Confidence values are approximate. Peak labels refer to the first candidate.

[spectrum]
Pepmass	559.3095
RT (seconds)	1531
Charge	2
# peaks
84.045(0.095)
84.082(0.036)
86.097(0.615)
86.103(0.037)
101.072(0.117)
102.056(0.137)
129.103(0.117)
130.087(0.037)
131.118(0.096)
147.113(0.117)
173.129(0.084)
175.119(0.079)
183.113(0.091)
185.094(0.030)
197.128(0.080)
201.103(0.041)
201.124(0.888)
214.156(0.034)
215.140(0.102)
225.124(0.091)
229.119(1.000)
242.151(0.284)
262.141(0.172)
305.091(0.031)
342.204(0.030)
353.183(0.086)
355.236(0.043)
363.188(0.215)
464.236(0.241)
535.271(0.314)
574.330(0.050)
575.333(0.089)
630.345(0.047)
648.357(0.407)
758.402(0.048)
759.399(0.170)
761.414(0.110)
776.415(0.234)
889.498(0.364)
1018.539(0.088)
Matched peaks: imm(E-H2O) = 84.045, imm(K-NH3) = 84.082, imm(L/I) = 86.097, imm(Q) = 101.072, imm(E) = 102.056, y1-H2O = 129.103, y1-NH3 = 130.087, y1 = 147.113, a2 = 201.124, int(IQ-CO) = 214.156, b2 = 229.119, int(IQ) = 242.151, y2 = 262.141, b3 = 342.204, int(IQL) = 355.236, y3 = 363.188, y4 = 464.236, y5 = 535.271, y6-H2O = 630.345, y6 = 648.357, y7-H2O = 758.402, y7-NH3 = 759.399, y7 = 776.415, y8 = 889.498, y9 = 1018.539
Leading candidate: VEIQLATTDK
Confidence: 99%
PTMs: none
Chemical formula: C48H84N12O18
Precursor error: +1.6 ppm
Share of listed intensity explained: 84%
Bond coverage: 9 of 9
From protein: Leukotriene A(4) hydrolase (SMACR_06601, A0A8S9A0U2)
Residues: 160-169
Species: Sordaria macrospora
Observed mass: 1116.604 Da

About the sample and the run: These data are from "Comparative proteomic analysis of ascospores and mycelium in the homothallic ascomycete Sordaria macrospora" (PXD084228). Species of origin: Sordaria macrospora. The sample: genotype: wild type; medium: SWG medium. The protease used was trypsin. MS instrument: Q Exactive HF | fragmentation: HCD.